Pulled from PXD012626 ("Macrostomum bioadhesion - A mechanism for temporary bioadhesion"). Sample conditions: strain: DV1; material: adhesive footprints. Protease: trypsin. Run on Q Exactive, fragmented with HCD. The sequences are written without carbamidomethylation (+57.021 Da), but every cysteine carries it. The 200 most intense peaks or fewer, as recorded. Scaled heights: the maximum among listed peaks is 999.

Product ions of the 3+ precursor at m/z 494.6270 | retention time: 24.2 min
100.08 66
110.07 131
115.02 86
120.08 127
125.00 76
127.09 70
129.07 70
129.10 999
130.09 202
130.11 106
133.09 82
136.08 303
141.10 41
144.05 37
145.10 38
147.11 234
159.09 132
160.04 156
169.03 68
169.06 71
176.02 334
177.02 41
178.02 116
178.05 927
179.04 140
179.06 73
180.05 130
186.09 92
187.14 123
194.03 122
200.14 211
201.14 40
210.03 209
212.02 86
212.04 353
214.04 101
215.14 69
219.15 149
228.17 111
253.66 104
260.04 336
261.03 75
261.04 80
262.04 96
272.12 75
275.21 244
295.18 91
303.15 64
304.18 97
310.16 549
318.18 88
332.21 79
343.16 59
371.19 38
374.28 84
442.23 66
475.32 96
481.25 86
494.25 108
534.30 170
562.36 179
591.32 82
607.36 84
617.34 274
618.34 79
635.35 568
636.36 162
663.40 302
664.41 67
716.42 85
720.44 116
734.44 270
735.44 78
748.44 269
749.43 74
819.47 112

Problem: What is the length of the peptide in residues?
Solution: 13 residues long.

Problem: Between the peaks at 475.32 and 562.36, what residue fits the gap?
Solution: Gap of 87.04 observed, consistent with residue mass 87.03 for serine (S).

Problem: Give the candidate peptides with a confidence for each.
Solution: {"YRTLTIATSTVKK": "99%"}

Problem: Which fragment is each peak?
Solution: 129.10 (y1-H2O) | 635.35 (b5) | 136.08 (immonium Y) | 663.40 (y6) | 617.34 (b5-H2O) | 734.44 (y7) | 748.44 (b6) | 275.21 (y2) | 147.11 (y1) | 130.09 (y1-NH3) | 562.36 (y5) | 534.30 (b4) | 636.36 (b5 isotope) | 720.44 (a6) | 819.47 (b7) | 130.11 (y1-H2O isotope) | 475.32 (y4) | 318.18 (b5++) | 716.42 (y7-H2O) | 607.36 (a5) | 374.28 (y3) | 332.21 (y6++) | 618.34 (b5-H2O isotope) | 735.44 (y7 isotope) | 749.43 (b6 isotope) | 664.41 (y6 isotope) | 303.15 (b2-NH3)

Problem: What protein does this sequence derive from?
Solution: VWFA domain-containing protein (A0A1I8JFZ9), residues 1151 to 1163; the same sequence is also encoded elsewhere (other genes: 11).

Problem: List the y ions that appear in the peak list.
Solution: y1, y2, y3, y4, y5, y6 and y7.

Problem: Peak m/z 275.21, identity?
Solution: The peak at m/z 275.21 is the ion y2, which here means the last 2 residues (KK), charge 1+.

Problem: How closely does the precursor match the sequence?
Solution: Calculation gives m/z 494.6277, hence an error of -1.5 ppm.